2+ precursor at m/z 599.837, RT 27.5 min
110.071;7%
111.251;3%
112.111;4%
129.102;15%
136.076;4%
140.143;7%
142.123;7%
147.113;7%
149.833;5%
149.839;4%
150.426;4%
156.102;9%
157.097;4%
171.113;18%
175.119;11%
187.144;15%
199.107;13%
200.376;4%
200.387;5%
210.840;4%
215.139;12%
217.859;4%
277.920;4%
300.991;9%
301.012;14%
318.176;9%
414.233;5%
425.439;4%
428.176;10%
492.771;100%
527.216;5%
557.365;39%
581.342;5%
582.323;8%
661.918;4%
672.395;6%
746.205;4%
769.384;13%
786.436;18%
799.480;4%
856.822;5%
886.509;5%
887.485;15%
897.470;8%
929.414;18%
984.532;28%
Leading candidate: LTPTNDPK[Lactyl]LK (0.90)
Mods: lactylation on K8
Elemental formula: C53H91N13O18
Calculated mass: 1197.6605 Da
Cleavages seen: 6 of 9
Annotated peaks:
110.071;7% (?)
111.251;3% (?)
112.111;4% (?)
129.102;15% (y1-H2O)
136.076;4% (?)
140.143;7% (?)
142.123;7% (?)
147.113;7% (y1)
149.833;5% (?)
149.839;4% (?)
150.426;4% (?)
156.102;9% (?)
157.097;4% (?)
171.113;18% (int(TP-CO))
175.119;11% (?)
187.144;15% (a2)
199.107;13% (int(TP))
200.376;4% (?)
200.387;5% (?)
210.840;4% (?)
215.139;12% (b2)
217.859;4% (?)
277.920;4% (?)
300.991;9% (?)
301.012;14% (?)
318.176;9% (?)
414.233;5% (?)
425.439;4% (?)
428.176;10% (int(PTND))
492.771;100% (y8²⁺)
527.216;5% (?)
557.365;39% (y4)
581.342;5% (?)
582.323;8% (?)
661.918;4% (?)
672.395;6% (y5)
746.205;4% (?)
769.384;13% (?)
786.436;18% (y6)
799.480;4% (?)
856.822;5% (?)
886.509;5% (?)
887.485;15% (y7)
897.470;8% (?)
929.414;18% (?)
984.532;28% (y8)

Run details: The sample was taken from Frankliniella sp. BIOUG14947-G11. The digesting enzyme was trypsin. Fragment spectra were generated by HCD and measured on Q Exactive HF.